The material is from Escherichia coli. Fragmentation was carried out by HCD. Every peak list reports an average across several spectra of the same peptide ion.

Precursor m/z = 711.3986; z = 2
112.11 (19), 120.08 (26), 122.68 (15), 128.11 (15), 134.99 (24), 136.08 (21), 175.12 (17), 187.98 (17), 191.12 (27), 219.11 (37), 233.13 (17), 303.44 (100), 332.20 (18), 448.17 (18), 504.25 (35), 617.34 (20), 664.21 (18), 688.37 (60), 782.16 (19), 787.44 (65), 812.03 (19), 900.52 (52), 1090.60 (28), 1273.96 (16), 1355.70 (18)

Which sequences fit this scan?
AFLW(+3.99)LVALTNNR [99%]

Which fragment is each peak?
175.12 is y1+; 504.25 is y4+; 617.34 is y5+; 688.37 is y6+; 787.44 is y7+; 900.52 is y8+; 1090.60 is y9+; 219.11 is b2+; 332.20 is b3+; 191.12 is a2+; 120.08 is imm(F)

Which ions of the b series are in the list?
b2 and b3.

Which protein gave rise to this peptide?
Lipid A 1-diphosphate synthase (lpxT, P76445), residues 51 to 62.